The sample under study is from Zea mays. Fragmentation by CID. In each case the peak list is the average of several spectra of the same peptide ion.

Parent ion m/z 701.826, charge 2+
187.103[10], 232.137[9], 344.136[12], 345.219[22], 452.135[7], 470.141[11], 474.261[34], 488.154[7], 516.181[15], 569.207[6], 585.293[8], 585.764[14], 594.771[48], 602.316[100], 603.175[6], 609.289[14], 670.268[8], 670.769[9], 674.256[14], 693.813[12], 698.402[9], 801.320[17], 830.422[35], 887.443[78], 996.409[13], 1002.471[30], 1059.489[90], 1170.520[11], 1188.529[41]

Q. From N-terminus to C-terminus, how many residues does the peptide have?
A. 13 residues long.

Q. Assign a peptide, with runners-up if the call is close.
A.
#1 DVEGDGEVQELGR (0.99)

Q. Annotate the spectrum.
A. a2 (187.103); y2 (232.137); b3 (344.136); y3 (345.219); y4 (474.261); b5 (516.181); y5-NH3 (585.293); y11-H2O++ (585.764); y11++ (594.771); y5 (602.316); b8 (801.320); y7 (830.422); y8 (887.443); y9 (1002.471); y10 (1059.489); y11-H2O (1170.520); y11 (1188.529)

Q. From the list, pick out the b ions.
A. b3, b5 and b8.

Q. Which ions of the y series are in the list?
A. y2, y3, y4, y5, y7, y8, y9, y10 and y11.